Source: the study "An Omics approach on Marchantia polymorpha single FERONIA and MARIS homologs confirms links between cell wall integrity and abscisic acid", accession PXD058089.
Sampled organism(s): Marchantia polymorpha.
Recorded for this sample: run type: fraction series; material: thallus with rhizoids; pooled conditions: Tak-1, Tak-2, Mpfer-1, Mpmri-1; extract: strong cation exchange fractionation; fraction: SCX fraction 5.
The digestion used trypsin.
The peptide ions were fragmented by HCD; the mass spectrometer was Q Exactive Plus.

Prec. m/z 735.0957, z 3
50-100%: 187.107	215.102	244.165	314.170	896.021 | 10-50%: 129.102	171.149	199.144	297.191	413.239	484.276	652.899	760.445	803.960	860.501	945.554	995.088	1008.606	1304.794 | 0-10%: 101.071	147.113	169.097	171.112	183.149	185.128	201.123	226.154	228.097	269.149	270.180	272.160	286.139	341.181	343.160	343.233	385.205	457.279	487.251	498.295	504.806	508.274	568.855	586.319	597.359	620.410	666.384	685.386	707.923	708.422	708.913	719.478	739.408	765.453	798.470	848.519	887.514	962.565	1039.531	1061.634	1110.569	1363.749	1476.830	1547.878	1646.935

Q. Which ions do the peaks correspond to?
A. 147.113 = y1, 244.165 = y2, 343.233 = y3, 457.279 = y4, 586.319 = y5, 685.386 = y6, 798.470 = y7, 1008.606 = y9, 504.806 = y9++, 568.855 = y10++, 1304.794 = y12, 652.899 = y12++, 760.445 = y14++, 803.960 = y15++, 860.501 = y16++, 896.021 = y17++, 945.554 = y18++, 995.088 = y19++, 215.102 = b2, 314.170 = b3, 413.239 = b4, 484.276 = b5, 597.359 = b6, 129.102 = y1-H2O, 226.154 = y2-H2O, 707.923 = y13-H2O++, 708.422 = y13-NH3++, 887.514 = y17-NH3++, 666.384 = b7-H2O, 187.107 = a2, 169.097 = int PA, 171.112 = int VA, 171.149 = int VV-CO, 185.128 = int AL, 199.144 = int VV, 201.123 = int LS, 270.180 = int VVA, 272.160 = int ALS, 297.191 = int PAK, 343.160 = int VEN, 620.410 = int PAKPIL, 101.071 = imm. Q

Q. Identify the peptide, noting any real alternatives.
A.
#1 DVVVALSSQPAKPILVENVPK: very strong, 99%

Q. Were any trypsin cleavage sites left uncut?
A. No missed cleavages.